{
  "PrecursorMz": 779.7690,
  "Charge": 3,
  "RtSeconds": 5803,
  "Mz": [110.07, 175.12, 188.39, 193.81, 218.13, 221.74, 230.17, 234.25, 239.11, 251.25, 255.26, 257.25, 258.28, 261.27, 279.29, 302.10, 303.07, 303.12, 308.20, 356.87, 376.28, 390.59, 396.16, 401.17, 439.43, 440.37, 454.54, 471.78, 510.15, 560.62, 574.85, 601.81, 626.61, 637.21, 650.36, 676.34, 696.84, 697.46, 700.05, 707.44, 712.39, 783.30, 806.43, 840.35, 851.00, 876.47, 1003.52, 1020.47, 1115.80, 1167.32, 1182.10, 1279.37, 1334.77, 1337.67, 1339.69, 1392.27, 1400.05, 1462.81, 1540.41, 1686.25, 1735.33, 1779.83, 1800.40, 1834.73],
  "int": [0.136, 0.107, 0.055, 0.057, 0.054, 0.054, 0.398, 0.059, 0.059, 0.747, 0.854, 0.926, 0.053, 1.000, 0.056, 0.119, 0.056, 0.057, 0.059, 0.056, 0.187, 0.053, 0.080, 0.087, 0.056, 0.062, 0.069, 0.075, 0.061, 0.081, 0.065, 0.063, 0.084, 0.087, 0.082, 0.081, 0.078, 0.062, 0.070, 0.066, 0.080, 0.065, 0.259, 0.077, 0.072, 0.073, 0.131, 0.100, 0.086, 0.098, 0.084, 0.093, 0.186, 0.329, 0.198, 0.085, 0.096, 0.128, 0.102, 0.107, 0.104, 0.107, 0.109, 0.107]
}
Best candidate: (ac)-TDK(tmt)TSAQAQQK(tmt)FTNLR
Assignment confidence: 0.90
Competing matches: nothing close
Chemical formula: C95[13C]8H171N27[15N]2O32
Calculated mass: 2336.2854 Da
Mass error: -0.1 ppm
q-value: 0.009
Protein: Centrosomal protein CEP135 (MGAL_10B079780, A0A8B6DNA3)
Residues: 2-17
Observed mass: 2336.285 Da
Peak identities: 175.12 [y1+], 650.36 [y5+], 1334.77 [y9+], 1462.81 [y10+], 1003.52 [b7+], 601.81 [b9++], 230.17 [whole tag]

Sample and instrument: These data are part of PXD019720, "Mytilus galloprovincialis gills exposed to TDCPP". The sample material stems from Mytilus galloprovincialis. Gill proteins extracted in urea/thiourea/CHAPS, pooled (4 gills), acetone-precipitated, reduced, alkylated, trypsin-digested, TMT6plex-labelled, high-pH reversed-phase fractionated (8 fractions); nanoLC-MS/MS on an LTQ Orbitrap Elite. Recorded for this sample: run type: fraction series; material: gills; mixed conditions: control, solvent control (acetone) and TDCPP 10 µg/L at 7 and 28 days; extract: high pH reversed-phase peptide fraction; fraction: fraction 6. Proteolytic enzyme: trypsin. These spectra were measured on LTQ Orbitrap Elite.